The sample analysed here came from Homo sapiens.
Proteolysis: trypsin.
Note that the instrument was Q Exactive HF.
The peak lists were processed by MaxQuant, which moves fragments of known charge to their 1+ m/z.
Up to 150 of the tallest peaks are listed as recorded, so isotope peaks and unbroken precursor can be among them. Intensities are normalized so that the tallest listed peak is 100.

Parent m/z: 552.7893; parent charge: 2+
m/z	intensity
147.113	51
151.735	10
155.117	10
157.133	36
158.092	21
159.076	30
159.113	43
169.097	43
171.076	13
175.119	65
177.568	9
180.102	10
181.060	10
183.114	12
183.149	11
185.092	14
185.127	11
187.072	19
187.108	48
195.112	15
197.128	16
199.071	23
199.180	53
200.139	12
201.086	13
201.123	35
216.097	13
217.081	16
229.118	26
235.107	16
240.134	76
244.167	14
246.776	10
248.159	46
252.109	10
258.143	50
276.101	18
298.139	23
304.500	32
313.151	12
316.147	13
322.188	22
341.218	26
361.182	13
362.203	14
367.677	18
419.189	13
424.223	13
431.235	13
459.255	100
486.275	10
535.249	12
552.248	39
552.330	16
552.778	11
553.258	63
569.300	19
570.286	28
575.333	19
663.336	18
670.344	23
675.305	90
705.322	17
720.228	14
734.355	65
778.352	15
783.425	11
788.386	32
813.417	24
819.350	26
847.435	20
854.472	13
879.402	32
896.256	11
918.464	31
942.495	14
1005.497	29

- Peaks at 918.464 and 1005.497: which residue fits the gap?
  Gap: 87.033 | Match: serine (S) | Residue mass: 87.032

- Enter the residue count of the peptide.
  10 residues in total.

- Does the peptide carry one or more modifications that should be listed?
  Affirmative: oxidation on M5.

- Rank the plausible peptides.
  VSALM(+15.99)QPSQK
How sure: almost certain, 99%

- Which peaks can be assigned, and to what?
  y1 at 147.113, a2 at 159.113, b2-H2O at 169.097, b2 at 187.108, b3-H2O at 240.134, b3 at 258.143, internal QPS at 313.151, y3 at 362.203, y6++ at 367.677, y7++ at 424.223, y4 at 459.255, y5-H2O at 569.300, y5-NH3 at 570.286, y6 at 734.355, y7 at 847.435, y8-CH4SO at 854.472, y8 at 918.464, y9 at 1005.497